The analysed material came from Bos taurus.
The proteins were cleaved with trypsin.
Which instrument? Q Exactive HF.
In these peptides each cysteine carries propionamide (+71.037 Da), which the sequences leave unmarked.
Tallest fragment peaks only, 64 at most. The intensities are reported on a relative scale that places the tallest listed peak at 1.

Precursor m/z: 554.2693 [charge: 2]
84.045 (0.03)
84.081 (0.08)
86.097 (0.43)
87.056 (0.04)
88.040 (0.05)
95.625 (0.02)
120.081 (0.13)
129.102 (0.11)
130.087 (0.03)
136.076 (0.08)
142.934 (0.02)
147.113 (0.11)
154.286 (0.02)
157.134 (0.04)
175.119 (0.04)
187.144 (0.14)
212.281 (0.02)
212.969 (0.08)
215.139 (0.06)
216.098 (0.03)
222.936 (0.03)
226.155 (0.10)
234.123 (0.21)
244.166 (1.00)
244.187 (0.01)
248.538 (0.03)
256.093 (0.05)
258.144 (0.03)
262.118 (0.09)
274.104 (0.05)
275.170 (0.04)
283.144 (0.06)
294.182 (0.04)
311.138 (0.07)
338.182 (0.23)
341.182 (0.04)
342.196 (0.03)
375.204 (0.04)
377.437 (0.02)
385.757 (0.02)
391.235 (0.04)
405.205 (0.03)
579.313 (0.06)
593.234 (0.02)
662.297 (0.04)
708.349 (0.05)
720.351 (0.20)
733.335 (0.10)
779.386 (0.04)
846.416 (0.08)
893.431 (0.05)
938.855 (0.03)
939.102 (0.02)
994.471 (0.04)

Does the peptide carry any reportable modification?
None.

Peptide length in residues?
Residue count: 9.

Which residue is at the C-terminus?
K, lysine.

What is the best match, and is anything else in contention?
NFLAEEEQK
Probability correct: 0.99

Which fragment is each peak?
immonium E-H2O 84.045, immonium K-NH3 84.081, immonium L/I 86.097, a1+ 87.056, immonium F 120.081, y1-H2O+ 129.102, y1-NH3+ 130.087, y1+ 147.113, a2+ 234.123, y2-NH3+ 258.144, b2+ 262.118, y2+ 275.170, b3+ 375.204, y5+ 662.297, y6+ 733.335, y7+ 846.416

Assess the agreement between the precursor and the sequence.
The deviation from the calculated m/z of 554.2695 is -0.3 ppm.

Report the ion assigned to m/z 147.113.
What appears at m/z 147.113 is y1+, namely the last residue (K), charge 1+.

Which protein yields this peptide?
E3 ubiquitin-protein ligase TRIM21 (TRIM21, Q7YRV4), residues 187 to 195.

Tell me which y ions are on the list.
y1, y2, y5, y6 and y7.